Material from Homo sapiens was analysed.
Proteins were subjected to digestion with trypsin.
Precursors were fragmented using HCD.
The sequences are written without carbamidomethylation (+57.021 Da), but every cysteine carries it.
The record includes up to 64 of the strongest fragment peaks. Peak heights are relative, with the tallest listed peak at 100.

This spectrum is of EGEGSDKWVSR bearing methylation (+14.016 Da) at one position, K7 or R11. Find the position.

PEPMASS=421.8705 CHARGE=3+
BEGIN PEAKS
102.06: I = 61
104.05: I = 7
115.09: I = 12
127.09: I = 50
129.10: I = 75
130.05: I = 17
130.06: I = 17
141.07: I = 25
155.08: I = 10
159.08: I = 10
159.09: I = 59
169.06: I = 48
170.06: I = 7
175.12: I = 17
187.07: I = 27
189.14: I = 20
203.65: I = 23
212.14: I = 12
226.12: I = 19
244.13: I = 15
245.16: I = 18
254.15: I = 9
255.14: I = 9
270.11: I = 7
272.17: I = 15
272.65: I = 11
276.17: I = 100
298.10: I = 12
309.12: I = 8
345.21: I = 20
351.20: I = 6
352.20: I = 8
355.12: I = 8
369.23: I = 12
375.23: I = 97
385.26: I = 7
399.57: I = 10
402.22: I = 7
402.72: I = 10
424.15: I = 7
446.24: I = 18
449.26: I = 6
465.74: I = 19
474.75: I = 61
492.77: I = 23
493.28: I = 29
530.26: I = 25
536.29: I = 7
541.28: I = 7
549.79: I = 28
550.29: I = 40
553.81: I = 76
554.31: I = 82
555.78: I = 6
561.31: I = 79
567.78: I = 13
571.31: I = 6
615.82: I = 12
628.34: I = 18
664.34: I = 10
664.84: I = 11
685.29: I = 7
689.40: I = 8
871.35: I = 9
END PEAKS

When tested against y2 at 276.17, y3 at 375.23 and y4 at 561.31, the placement at R11 holds and the placement at K7 does not. Site = R11; peptide = EGEGSDKWVSR[Methyl].

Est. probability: 99%
Fragment matches: 189.14: y1, 276.17: y2, 375.23: y3, 561.31: y4, 689.40: y5, 345.21: y5²⁺, 402.72: y6²⁺, 446.24: y7²⁺, 474.75: y8²⁺, 567.78: y10²⁺, 187.07: b2, 272.65: y4-NH3²⁺, 465.74: y8-H2O²⁺, 530.26: y9-H2O²⁺, 169.06: b2-H2O, 298.10: b3-H2O, 355.12: b4-H2O, 685.29: b7-H2O, 871.35: b8-H2O, 102.06: a1, 159.08: a2, 244.13: internal DK, 159.09: immonium W